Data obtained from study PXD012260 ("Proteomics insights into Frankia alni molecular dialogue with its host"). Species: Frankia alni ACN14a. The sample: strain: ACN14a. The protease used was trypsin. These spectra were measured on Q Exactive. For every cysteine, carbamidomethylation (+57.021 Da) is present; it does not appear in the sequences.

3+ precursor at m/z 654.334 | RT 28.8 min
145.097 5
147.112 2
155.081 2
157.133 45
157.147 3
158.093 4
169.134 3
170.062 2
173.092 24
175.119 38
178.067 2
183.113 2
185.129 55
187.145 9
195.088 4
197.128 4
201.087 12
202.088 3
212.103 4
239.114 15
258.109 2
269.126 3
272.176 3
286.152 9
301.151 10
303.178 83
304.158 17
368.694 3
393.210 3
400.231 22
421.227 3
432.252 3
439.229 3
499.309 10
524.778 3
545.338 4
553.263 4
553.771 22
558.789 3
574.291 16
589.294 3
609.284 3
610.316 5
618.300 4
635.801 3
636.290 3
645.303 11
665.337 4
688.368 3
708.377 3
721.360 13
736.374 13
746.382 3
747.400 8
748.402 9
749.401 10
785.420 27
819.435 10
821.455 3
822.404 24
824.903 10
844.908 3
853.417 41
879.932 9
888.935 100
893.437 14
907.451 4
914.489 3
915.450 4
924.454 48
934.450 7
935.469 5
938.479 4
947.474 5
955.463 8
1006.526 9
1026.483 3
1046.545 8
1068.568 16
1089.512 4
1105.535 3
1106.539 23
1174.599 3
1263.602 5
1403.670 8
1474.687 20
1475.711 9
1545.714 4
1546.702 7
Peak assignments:
145.097,TA-CO internal
155.081,TA-H2O internal
157.133,a2
158.093,y1-NH3
173.092,TA internal
175.119,y1
185.129,b2
286.152,y2-NH3
303.178,y2
574.291,y5
721.360,y6
822.404,y7
824.903,y16^2
844.908,y17-NH3^2
853.417,y17^2
879.932,y18-H2O^2
888.935,y18^2
915.450,y19-H2O^2
924.454,y19^2
1263.602,y12
Interpretation: IAAGGTARPAGTDTFGVDQR
Chance of being right: 99%
Monoisotopic mass: 1959.9763 Da
Share of listed intensity explained: 53%
Observed mass: 1959.980 Da
Order taken from the database: G5-R8, P9-D13, G16-D18
Likely co-fragmented peptide: RPEGPQAPGGVQPVAVDER, 3+, precursor 653.67. Ions: y5 589.294, b6 665.337, b7 736.374, y7 785.420, b10 947.474, b11 1046.545, b12 1174.599